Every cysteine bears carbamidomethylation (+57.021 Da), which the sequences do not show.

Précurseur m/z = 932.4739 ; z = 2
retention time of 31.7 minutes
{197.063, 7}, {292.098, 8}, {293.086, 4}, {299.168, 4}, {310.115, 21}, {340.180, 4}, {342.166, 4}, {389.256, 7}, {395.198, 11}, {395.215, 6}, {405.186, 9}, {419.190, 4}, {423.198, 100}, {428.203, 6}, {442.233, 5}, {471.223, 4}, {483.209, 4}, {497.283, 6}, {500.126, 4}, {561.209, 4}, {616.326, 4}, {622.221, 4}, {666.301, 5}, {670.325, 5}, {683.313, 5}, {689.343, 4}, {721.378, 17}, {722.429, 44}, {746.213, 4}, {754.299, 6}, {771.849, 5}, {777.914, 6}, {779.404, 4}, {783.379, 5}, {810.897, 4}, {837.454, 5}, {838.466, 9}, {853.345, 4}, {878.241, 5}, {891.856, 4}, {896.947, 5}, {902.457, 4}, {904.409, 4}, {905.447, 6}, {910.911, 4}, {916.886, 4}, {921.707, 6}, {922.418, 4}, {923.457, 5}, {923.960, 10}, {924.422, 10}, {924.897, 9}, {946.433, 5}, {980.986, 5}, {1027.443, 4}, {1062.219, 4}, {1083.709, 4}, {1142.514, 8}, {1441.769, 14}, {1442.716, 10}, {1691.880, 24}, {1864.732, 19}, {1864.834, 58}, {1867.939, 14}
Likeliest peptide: GDHLPYGTSVDPVHITR (fairly high, 90%)
Mods: none
Chemical formula: C82H126N24O26
Bond coverage: 7 of 16
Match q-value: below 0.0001
Protein match: 2-isopropylmalate synthase (leuA, B8H607)
Organism: Caulobacter vibrioides
Observed mass: 1862.933 Da
Peaks accounted for: 292.098 is b3-H2O | 310.115 is b3 | 389.256 is y3 | 405.186 is b4-H2O | 419.190 is internal-PYGT | 423.198 is b4 | 683.313 is b6 | 721.378 is y13++ | 722.429 is y6 | 777.914 is y14++ | 837.454 is y7 | 923.457 is p-H2O++ | 923.960 is p-NH3++ | 1142.514 is b11 | 1691.880 is y15

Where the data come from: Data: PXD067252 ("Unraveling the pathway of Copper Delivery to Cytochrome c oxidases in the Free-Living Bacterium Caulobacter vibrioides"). Species of origin: Caulobacter vibrioides NA1000. Experimental condition: strain: NA1000; material: whole cells. Digestion: trypsin. Acquisition instrument: timsTOF Pro.